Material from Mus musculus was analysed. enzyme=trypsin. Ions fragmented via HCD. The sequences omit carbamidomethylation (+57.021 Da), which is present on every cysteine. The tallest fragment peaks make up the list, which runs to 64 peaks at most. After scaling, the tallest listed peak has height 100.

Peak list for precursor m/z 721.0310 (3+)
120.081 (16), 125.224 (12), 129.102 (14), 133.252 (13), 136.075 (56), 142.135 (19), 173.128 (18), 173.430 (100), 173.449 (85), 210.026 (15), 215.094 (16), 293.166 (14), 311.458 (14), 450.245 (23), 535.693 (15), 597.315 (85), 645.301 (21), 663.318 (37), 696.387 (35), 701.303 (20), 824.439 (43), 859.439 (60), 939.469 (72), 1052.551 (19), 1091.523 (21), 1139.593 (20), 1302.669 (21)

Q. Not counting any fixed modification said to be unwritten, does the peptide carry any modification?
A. Negative.

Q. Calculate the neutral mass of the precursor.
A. 2160.071 Da = 3 × (m/z − 1.00728).

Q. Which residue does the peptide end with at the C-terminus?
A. R, that is, arginine.

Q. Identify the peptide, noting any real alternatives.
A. KVCSSTPVYSLDQVFAGFR (confidence 0.99)

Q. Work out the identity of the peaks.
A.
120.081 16 imm F
125.224 12 n/a
129.102 14 n/a
133.252 13 n/a
136.075 56 imm Y
142.135 19 n/a
173.128 18 n/a
173.430 100 n/a
173.449 85 n/a
210.026 15 n/a
215.094 16 n/a
293.166 14 n/a
311.458 14 n/a
450.245 23 y4
535.693 15 n/a
597.315 85 y5
645.301 21 b6-H2O
663.318 37 b6
696.387 35 y6
701.303 20 n/a
824.439 43 y7
859.439 60 b8
939.469 72 y8
1052.551 19 y9
1091.523 21 b10-H2O
1139.593 20 y10
1302.669 21 y11